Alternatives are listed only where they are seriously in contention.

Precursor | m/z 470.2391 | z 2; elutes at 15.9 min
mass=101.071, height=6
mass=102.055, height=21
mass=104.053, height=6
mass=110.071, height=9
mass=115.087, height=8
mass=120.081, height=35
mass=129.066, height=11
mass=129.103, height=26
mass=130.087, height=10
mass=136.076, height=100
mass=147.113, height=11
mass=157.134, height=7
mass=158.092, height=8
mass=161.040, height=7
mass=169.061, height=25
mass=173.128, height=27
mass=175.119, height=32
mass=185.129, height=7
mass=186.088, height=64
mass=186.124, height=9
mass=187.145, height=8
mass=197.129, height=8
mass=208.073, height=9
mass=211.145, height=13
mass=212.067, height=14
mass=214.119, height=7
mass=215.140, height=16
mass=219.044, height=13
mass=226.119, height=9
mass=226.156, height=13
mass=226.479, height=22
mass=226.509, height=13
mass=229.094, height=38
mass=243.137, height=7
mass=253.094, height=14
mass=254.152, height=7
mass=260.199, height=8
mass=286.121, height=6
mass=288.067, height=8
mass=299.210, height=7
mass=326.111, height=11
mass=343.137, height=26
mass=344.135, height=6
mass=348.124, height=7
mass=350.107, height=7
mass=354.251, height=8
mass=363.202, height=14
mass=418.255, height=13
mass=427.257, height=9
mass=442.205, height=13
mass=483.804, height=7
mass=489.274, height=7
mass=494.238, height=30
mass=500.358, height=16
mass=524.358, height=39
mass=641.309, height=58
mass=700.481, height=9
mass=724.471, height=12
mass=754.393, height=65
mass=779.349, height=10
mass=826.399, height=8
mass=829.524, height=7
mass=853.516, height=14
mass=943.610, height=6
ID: GQLFMSTR
ID confidence: 0.98
Modifications: none
Elemental formula: C40H66N12O12S
Explained intensity: 32%
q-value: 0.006
Precursor neutral mass: 938.464 Da
Identified fragments: 101.071 imm Q; 104.053 imm M; 120.081 imm F; 158.092 a2; 169.061 b2-NH3; 175.119 y1; 186.088 b2; 363.202 y3; 494.238 y4; 641.309 y5; 754.393 y6

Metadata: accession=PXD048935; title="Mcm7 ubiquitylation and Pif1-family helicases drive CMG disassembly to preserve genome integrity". The sample was obtained from Saccharomyces cerevisiae. The sample: strain: W303 background; material: cell extract immunoprecipitate; time: mid S-phase; extract: IgG immunoprecipitation, gel lane cut into 40 slices. Peptides were generated by digestion with trypsin. The measurements were made on Orbitrap Exploris 480.